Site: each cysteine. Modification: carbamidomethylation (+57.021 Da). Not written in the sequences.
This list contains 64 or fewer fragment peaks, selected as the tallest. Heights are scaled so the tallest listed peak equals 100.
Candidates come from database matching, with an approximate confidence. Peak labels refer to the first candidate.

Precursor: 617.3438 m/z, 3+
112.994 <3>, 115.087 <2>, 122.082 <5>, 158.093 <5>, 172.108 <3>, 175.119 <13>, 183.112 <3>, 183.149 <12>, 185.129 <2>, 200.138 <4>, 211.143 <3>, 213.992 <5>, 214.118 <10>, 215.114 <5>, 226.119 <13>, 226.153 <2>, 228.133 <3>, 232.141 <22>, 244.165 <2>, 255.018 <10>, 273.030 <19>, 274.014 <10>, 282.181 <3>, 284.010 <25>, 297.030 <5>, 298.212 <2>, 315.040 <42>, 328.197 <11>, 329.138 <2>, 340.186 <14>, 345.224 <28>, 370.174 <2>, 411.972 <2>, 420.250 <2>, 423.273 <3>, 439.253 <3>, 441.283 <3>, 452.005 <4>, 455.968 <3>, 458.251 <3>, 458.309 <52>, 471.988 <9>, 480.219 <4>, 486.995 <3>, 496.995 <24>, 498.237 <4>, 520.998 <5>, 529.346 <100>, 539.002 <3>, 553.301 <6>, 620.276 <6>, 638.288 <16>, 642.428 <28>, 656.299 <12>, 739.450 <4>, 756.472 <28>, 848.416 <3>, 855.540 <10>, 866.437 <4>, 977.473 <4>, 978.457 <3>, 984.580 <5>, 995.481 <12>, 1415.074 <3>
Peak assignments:
175.119,y1 +R
232.141,y2 +G
345.224,y3 +L
458.309,y4 +I
529.346,y5 +A
642.428,y6 +L
756.472,y7 +N
855.540,y8 +V
984.580,y9 +E
370.174,b5
656.299,b8 +QSA
866.437,b10 +PL
995.481,b11 +E
158.093,y1-NH3
215.114,y2-NH3
328.197,y3-NH3
441.283,y4-NH3
739.450,y7-NH3
480.219,b6-H2O
638.288,b8-H2O
977.473,b11-H2O
978.457,b11-NH3
183.149,internal PL-CO
185.129,internal LA
200.138,internal NL-CO
211.143,internal PL
214.118,internal VN
226.119,internal PQ
228.133,internal NL
282.181,internal APL
298.212,internal LAI
340.186,internal PLE
439.253,internal PLEV
553.301,internal PLEVN
Ranked matches: {"AGSGPQSAPLEVNLAILGR": "confident, 99%"}
Modified residues: none; Calculated monoisotopic mass: 1849.0058 Da; Explained intensity: 67%; Species: Homo sapiens

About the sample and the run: Species sampled: Homo sapiens. The peptides result from digestion with trypsin. Fragment ions were generated by HCD.